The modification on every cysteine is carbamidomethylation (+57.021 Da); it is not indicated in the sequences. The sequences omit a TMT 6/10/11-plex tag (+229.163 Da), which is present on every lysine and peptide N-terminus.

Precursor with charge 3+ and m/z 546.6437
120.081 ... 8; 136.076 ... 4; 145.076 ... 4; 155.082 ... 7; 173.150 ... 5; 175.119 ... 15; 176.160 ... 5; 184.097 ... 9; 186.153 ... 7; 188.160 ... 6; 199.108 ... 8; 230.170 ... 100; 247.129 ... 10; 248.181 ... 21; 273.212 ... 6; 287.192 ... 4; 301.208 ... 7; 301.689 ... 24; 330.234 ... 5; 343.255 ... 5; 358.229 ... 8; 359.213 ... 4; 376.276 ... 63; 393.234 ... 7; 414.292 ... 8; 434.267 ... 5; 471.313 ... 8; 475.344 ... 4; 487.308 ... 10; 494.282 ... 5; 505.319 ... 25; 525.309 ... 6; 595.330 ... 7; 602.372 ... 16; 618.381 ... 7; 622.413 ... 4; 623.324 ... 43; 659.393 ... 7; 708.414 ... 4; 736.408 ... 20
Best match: YTELVGSGPEK (prob. 99%)
Modifications: only the fixed ones; Formula: C68[13C]8H122N14[15N]2O23; Explained intensity: 66%; Bond coverage: 8 of 10; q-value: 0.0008; Precursor neutral mass: 1636.909 Da; Order taken from the database: V5-S7
Fragment assignments: whole tag 230.17, y1 376.28, b3 623.32, y2 505.32, y3^2 301.69, b4 736.41, y3 602.37, y2-H2O 487.31, a3 595.33, int GP 155.08, y4 659.39, b1 393.23, b2 494.28, imm Y 136.08, a4 708.41

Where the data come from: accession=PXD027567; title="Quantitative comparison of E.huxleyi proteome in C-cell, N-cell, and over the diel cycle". Species sampled: Emiliania huxleyi. The peptides result from digestion with trypsin. Which instrument and fragmentation? Q Exactive HF and HCD.